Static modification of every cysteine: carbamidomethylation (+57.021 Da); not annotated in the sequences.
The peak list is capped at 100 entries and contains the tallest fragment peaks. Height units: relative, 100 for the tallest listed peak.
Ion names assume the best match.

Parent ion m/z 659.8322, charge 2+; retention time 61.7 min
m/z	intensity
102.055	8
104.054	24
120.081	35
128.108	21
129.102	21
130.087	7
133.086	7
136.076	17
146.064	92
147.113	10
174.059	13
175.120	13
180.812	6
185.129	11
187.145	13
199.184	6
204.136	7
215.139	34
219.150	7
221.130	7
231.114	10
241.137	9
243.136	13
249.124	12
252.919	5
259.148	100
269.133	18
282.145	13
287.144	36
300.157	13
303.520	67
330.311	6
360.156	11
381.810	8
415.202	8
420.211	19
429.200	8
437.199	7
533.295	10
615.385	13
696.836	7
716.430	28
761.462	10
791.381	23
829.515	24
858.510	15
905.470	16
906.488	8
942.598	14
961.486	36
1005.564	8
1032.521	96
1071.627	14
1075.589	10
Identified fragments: 147.113 = y1 +K, 204.136 = y2 +G, 420.211 = y4 +SE, 533.295 = y5 +I, 791.381 = y7 +EE, 961.486 = y9 +GL, 1032.521 = y10 +A, 174.059 = b1 +(ac)-M, 287.144 = b2 +I, 415.202 = b4 +AG, 129.102 = y1-H2O, 130.087 = y1-NH3, 269.133 = b2-H2O, 146.064 = a1, 259.148 = a2, 185.129 = IA internal, 215.139 = LE-CO internal, 243.136 = LE internal, 282.145 = GLE-H2O internal, 300.157 = GLE internal, 429.200 = GLEE internal, 102.055 = imm(E), 104.054 = imm(M)
Likeliest peptide: (ac)-MIAGLEEISEGK
Probability: 80%
Measured neutral mass: 1317.650 Da

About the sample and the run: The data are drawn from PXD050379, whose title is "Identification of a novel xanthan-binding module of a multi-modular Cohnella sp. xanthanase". The biological material was derived from Cohnella sp. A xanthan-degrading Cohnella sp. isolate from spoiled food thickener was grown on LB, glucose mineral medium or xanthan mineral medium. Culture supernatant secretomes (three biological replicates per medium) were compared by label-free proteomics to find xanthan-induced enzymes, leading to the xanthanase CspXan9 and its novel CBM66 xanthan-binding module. Experimental condition: strain: 56 VKM B-36720; genome: JAZDQE000000000; material: culture supernatant (secretome); extract: in-gel tryptic digest. The protease here was trypsin. Data were collected with HCD fragmentation on Q Exactive HF.